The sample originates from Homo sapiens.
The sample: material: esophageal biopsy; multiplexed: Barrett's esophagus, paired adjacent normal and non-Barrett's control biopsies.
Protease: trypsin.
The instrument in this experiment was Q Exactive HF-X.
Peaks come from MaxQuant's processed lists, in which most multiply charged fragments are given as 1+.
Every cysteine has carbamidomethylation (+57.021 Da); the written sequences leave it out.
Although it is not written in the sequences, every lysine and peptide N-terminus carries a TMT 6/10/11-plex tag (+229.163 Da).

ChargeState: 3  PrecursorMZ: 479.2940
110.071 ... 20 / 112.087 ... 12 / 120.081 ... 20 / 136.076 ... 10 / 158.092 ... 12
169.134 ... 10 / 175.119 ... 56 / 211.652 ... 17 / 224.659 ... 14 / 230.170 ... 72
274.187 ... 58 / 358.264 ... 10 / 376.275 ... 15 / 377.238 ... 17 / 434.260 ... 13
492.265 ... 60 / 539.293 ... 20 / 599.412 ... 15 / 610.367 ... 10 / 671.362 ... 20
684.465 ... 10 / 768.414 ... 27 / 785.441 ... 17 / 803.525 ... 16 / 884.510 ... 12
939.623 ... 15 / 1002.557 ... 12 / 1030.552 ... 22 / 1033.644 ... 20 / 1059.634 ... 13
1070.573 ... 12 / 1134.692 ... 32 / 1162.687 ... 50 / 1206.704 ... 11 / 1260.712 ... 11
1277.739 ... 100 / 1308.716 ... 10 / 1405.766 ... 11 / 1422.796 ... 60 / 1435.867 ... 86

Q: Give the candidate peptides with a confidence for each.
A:
1) FGIEKEVR (prob. 98%)

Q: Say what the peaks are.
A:
y1	175.119
y2	274.187
y7	1059.634
b1	377.238
b2	434.260
b5	1033.644
b6	1162.687
y1-17	158.092
a6	1134.692
precursor	1435.867
immonium R-17	112.087
immonium F	120.081
tag ion	230.170

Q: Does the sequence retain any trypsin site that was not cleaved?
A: missed=1; after K5.

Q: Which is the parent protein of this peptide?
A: Hepatocyte growth factor-regulated tyrosine kinase substrate (HGS, O14964), residues 203 to 210.